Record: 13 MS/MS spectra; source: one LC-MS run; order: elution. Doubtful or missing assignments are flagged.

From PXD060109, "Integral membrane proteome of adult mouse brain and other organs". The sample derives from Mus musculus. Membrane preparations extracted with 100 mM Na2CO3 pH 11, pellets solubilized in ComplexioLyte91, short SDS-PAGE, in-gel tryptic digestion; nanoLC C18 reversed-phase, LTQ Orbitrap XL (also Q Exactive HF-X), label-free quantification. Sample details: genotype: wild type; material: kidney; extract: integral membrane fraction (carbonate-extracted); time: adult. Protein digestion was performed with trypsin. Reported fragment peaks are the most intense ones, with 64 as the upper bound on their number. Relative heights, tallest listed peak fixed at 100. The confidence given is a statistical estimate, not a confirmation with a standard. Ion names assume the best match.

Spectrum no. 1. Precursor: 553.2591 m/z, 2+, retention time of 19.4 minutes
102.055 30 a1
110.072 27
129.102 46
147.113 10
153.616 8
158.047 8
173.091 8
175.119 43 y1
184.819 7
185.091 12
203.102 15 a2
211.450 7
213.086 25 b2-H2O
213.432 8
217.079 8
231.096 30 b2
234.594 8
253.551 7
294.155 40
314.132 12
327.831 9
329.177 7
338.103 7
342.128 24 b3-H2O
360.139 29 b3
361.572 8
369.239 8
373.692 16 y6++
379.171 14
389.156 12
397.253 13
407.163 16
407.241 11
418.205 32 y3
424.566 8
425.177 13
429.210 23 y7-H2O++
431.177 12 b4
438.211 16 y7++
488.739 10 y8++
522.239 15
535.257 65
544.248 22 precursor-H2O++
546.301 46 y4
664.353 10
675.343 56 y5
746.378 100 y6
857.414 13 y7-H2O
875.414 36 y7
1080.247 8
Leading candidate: (fo)-TTEAEKNER 90%
Explained intensity: 57%; Stretches of unproven order: N7-E8

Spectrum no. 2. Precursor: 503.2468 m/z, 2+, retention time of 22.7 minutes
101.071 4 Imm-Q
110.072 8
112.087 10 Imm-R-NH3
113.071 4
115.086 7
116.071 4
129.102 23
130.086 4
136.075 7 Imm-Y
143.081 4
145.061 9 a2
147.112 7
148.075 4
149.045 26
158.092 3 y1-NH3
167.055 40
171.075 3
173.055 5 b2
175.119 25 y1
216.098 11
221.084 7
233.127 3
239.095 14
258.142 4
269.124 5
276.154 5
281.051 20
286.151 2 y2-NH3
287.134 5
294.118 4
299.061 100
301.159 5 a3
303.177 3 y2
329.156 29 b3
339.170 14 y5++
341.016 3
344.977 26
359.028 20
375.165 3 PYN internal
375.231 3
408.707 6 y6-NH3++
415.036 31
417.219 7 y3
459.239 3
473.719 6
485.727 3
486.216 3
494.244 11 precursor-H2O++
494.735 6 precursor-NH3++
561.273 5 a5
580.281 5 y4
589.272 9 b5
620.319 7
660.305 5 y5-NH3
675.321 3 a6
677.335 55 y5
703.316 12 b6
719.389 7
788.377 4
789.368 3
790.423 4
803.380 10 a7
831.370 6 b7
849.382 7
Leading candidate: (fo)-GSRPYNQR 80%; alternatively GS(fo)RPYNQR 5%
Positional isomers that this scan does not fully resolve.

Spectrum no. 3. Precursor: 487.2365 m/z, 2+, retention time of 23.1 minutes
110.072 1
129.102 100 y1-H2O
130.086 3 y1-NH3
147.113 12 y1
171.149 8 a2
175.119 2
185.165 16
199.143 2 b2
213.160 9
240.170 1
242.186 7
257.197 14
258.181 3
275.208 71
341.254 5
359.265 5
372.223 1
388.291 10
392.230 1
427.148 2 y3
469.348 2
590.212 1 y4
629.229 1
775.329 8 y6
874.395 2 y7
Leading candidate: VVGKYC(triox)EK 40%

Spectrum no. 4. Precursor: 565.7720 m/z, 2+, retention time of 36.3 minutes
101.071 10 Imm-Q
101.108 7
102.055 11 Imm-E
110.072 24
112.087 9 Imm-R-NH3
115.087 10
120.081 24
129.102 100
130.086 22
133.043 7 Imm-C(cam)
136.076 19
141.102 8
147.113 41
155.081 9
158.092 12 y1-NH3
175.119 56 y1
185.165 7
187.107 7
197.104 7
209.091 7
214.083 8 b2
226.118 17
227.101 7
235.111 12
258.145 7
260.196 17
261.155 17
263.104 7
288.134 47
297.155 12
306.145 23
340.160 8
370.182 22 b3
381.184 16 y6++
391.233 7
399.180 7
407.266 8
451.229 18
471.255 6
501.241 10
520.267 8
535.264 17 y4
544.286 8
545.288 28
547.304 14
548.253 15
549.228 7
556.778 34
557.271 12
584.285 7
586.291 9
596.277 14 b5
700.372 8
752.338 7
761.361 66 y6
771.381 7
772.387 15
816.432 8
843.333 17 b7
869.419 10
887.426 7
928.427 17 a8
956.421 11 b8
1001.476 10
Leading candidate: (fo)-QGRPESC(cam)LR 90%
Explained intensity: 29%; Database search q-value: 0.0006; Stretches of unproven order: Q1-G2, P4-E5, S6-C7

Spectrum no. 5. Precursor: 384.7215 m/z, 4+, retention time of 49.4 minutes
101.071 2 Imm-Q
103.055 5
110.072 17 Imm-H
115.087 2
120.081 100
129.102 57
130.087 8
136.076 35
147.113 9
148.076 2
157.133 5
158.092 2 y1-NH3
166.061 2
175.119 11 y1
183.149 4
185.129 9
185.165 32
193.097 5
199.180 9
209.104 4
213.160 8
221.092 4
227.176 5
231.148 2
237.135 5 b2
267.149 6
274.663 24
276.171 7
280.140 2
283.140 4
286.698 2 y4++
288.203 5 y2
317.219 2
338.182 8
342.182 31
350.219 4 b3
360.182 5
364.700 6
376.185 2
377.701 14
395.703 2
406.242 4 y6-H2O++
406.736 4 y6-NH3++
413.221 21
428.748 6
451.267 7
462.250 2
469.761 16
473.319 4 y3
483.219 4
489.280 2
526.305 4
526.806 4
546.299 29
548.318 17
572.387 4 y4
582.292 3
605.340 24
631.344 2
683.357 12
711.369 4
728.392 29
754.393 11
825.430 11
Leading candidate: VHLQTQQEVK(cam)LR 40%

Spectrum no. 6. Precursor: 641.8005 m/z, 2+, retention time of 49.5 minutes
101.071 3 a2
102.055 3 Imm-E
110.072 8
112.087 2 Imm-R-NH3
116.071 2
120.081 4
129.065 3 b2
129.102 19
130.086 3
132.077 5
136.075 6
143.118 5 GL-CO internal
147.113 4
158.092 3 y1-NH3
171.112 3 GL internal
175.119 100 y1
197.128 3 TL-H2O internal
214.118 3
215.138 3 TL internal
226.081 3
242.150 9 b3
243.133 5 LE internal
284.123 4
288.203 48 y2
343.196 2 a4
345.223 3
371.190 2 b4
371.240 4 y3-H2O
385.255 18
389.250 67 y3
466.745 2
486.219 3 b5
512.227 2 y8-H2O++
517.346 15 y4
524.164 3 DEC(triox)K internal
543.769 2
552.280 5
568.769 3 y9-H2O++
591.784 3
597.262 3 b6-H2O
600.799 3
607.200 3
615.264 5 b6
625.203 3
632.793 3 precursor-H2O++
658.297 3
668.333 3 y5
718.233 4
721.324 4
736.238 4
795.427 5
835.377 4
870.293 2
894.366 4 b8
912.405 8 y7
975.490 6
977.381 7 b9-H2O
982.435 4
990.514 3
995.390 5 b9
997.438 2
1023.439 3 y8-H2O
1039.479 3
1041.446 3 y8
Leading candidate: AGLEDEC(triox)KTLR 90%
Explained intensity: 69%; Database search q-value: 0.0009; Stretches of unproven order: A1-G2

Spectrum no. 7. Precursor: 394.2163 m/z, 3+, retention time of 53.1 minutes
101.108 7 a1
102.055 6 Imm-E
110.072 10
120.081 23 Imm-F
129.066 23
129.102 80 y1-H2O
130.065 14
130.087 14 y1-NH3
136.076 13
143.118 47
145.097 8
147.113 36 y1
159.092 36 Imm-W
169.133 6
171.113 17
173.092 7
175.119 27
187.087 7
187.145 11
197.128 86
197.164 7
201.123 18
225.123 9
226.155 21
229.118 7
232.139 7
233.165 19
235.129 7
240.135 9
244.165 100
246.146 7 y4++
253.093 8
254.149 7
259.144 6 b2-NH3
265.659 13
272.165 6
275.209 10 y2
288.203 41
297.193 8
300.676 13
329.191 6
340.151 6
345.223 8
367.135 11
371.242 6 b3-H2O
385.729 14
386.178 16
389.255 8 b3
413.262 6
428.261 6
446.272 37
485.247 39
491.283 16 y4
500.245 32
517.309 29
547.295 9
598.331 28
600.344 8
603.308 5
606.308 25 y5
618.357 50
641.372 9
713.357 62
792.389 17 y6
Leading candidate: KFIWN(deam)SEKK 80%

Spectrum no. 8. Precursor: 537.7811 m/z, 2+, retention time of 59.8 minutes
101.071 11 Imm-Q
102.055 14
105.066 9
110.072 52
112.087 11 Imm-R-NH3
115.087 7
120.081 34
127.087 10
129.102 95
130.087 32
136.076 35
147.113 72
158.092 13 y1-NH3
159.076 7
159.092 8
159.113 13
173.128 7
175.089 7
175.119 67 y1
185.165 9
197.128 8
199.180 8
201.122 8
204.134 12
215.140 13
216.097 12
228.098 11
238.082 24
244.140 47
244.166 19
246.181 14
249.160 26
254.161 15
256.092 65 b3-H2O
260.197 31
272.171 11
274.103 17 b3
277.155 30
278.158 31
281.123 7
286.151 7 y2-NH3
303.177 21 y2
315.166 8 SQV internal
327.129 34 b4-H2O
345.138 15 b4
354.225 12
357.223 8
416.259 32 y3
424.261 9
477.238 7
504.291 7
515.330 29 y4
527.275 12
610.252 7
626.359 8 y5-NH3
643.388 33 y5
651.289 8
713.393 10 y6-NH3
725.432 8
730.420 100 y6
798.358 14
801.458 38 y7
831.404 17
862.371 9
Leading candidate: (fo)-GSTASQVLQR 85%
Explained intensity: 38%; Stretches of unproven order: G1-T3

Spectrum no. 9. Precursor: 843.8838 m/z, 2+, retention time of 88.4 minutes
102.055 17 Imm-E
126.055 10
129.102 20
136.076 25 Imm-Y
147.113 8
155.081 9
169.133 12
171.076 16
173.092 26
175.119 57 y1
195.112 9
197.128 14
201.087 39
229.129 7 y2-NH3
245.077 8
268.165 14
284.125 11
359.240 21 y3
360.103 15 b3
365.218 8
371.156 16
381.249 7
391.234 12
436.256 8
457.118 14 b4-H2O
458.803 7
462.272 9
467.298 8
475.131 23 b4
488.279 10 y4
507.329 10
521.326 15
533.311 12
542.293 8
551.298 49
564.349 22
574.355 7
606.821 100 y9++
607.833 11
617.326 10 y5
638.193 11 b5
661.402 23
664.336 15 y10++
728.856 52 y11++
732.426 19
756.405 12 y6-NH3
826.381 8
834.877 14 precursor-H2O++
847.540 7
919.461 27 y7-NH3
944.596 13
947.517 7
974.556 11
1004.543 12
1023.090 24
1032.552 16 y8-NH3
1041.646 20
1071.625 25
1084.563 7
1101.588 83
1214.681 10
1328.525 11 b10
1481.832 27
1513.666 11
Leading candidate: (fo)-SDEDYLYREELAR 80%

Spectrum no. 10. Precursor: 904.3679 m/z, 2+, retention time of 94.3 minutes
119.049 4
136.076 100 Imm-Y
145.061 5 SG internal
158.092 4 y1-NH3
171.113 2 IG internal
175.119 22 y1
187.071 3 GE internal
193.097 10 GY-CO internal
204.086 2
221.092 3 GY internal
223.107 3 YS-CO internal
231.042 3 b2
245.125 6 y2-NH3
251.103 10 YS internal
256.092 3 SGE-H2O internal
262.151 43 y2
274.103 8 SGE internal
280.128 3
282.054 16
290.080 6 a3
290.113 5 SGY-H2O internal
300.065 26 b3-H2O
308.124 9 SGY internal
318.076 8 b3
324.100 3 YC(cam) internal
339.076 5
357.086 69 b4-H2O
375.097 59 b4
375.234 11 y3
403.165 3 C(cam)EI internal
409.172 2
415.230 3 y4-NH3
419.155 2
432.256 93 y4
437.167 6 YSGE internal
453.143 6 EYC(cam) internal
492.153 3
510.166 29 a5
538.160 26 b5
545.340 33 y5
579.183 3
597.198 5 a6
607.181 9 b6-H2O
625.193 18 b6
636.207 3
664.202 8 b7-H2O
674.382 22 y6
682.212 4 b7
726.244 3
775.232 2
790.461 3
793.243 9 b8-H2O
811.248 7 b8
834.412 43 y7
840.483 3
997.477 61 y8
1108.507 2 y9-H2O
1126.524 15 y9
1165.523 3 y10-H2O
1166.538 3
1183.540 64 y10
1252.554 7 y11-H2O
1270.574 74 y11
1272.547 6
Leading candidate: C(pyrocam)SSGYSGEYC(cam)EIGLSR 75%

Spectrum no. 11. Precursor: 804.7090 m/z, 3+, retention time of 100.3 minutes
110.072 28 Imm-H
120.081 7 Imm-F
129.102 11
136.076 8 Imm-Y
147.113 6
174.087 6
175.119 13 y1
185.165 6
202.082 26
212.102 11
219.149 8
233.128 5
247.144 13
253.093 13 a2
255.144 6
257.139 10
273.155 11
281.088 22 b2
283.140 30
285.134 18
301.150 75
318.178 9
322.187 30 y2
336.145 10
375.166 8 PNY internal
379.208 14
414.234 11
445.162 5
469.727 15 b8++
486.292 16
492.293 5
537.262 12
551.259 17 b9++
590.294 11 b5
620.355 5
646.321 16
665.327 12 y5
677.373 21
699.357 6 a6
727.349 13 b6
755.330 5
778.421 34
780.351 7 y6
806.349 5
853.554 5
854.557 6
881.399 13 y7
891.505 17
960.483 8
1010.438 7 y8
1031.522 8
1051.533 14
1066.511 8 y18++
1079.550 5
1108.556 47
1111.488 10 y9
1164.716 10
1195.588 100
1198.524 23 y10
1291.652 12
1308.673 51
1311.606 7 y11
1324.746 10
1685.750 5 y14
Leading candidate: (fo)-DHPVIHPNYLSTETDVEDFR 80%

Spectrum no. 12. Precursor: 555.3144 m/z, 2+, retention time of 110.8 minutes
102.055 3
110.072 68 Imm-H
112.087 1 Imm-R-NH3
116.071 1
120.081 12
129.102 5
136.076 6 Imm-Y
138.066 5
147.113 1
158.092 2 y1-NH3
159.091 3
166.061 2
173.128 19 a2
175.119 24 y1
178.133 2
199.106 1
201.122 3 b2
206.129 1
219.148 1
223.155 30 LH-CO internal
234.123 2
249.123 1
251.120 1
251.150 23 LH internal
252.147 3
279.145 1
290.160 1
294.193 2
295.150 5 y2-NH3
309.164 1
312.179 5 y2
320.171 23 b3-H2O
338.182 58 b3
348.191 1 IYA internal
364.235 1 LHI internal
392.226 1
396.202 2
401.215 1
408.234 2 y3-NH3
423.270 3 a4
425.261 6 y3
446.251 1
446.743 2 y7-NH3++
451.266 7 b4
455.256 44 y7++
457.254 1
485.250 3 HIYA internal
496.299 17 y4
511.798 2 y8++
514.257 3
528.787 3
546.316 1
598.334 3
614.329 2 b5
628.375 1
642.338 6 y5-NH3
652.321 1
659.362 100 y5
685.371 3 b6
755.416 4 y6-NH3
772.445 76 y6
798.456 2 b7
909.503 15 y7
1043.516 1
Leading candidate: SLHIYALHR 99%
Explained intensity: 89%; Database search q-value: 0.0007; Cleavage: one end was not made by the enzyme; Stretches of unproven order: none

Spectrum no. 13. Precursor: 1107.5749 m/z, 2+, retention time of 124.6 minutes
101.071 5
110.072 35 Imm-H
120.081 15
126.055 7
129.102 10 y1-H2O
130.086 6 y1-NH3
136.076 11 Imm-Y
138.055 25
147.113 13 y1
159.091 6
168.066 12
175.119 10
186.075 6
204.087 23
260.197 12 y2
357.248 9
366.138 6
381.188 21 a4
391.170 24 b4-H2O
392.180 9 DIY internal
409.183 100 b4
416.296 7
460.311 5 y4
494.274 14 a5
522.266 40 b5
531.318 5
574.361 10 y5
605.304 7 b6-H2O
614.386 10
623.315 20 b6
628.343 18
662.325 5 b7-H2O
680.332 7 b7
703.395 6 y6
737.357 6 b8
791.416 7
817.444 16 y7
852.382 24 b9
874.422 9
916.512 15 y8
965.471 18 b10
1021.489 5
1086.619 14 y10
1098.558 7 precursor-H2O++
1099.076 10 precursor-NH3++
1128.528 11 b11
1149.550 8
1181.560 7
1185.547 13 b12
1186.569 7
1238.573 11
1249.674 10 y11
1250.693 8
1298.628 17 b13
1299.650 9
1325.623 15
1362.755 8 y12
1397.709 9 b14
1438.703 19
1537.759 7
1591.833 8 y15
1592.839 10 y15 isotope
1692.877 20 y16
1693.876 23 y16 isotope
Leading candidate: (fo)-VGSHITGGDIYGIVNENSLIK 80%